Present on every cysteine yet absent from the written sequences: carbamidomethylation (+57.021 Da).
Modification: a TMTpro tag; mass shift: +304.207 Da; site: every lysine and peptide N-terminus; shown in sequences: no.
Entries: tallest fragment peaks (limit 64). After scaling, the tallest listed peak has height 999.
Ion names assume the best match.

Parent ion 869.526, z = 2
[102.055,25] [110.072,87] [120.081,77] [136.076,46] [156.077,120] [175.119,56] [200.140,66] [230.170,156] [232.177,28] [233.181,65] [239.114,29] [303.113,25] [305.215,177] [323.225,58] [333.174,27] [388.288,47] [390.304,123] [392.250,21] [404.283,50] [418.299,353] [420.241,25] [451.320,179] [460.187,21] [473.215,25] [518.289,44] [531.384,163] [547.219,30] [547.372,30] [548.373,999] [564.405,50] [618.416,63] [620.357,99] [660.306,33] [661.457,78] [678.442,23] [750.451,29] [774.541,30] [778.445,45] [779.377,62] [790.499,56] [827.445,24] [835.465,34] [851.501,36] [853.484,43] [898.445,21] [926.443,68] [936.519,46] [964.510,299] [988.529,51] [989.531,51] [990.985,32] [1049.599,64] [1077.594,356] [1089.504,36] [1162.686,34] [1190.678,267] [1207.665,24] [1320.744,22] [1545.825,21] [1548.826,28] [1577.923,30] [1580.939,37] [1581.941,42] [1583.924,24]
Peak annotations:
- y1 +K, 451.320
- y2 +P, 548.373
- y3 +I, 661.457
- y4 +L, 774.541
- y8, 1207.665
- y9 +L, 1320.744
- b1 +I, 418.299
- b2 +L, 531.384
- b3 +S, 618.416
- b4 +C, 778.445
- b5 +G, 835.465
- b6 +E, 964.510
- b7 +L, 1077.594
- b8 +I, 1190.678
- a1, 390.304
- a4, 750.451
- a6, 936.519
- a7, 1049.599
- a8, 1162.686
- internal-CGEL, 460.187
- imm. E, 102.055
- intact tag, 305.215
Leading candidate: ILSCGELIPK
Probability correct: 0.99
Modifications: only the fixed ones; Formula: C66[13C]14H138N14[15N]4O21S; Matched intensity: 63%; Backbone bonds with an ion: 9 of 9; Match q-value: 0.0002; Protein's organism: Homo sapiens; Observed mass: 1737.037 Da

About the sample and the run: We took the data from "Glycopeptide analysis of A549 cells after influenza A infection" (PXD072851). Cells lysed in strong lysis buffer, trypsin digestion, TMT labelling, glycopeptide enrichment with phenylboronic acid beads (glyco proteome), off-line pre-fractionation, nano-LC-MS/MS on Orbitrap (Q Exactive Plus / Exploris 480). Conditions of this sample: organism: Homo sapiens; influenza A virus; strain: A549; material: cells; fraction: F13. Enzyme: trypsin. Fragmentation type: HCD.